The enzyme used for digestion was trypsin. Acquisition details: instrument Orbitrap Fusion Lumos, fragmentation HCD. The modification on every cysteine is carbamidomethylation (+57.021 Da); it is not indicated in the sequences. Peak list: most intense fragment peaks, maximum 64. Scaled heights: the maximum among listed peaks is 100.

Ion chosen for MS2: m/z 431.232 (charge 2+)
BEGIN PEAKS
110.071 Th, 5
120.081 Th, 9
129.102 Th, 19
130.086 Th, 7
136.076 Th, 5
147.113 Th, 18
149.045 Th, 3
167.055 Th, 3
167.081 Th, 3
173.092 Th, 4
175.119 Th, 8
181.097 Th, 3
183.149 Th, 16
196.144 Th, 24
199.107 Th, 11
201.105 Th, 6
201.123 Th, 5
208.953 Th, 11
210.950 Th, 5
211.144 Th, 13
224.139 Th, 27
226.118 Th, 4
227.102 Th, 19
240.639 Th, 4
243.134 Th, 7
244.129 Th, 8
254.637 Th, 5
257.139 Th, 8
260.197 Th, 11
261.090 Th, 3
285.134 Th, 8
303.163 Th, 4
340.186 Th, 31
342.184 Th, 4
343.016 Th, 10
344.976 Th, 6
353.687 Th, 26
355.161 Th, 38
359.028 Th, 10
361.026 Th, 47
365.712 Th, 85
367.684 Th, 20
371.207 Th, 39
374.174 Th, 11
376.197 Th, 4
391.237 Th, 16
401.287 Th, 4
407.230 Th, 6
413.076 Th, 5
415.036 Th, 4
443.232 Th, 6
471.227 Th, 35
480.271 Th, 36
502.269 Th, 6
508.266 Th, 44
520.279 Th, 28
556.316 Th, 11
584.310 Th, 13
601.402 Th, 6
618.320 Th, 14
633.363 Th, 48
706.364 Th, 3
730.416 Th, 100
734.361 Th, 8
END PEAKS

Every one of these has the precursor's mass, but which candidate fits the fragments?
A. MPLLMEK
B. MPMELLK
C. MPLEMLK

MPLEMLK (C). Matching b and y ions: 6 for A, 5 for B and 9 for C.

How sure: 99%
Assignments: 129.102 y1-H2O; 130.086 y1-NH3; 147.113 y1; 201.105 a2; 260.197 y2; 340.186 PLE internal; 342.184 b3; 365.712 y6++; 374.174 LEM internal; 391.237 y3; 443.232 a4; 471.227 b4; 502.269 y4-H2O; 520.279 y4; 584.310 PLEML internal; 633.363 y5; 730.416 y6